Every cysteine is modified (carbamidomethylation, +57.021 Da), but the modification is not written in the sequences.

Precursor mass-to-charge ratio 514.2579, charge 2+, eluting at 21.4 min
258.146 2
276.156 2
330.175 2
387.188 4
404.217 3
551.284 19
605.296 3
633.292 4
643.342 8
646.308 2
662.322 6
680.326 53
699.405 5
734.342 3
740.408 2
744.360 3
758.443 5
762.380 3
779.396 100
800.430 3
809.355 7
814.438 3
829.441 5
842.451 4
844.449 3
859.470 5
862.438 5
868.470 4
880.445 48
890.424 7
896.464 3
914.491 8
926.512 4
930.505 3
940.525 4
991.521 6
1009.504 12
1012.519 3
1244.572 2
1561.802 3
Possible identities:
1. FTVEFQEK, 99%
Calculated mass: 1026.5022 Da
Precursor error: -0.9 ppm
Explained intensity: 65%
Backbone bonds with an ion: 6 of 7
Residues whose order the peaks leave open: E7-K8
Annotated peaks:
258.146	y2-H2O+
276.156	y2+
387.188	y3-NH3+
404.217	y3+
551.284	y4+
662.322	y5-H2O+
680.326	y5+
779.396	y6+
862.438	y7-H2O+
880.445	y7+

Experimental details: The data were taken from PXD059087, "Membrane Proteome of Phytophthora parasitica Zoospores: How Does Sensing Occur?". Sample species: Phytophthora nicotianae. Conditions of this sample: material: zoospore flagella membrane fraction; time: zoospore stage; medium: V8 liquid medium, then 2% water agar for 7 days, zoospores released in water; extract: membrane-enriched (Mem-PER), SDS-PAGE gel band in-gel tryptic digest. The peptides result from digestion with trypsin. Recorded on timsTOF Pro.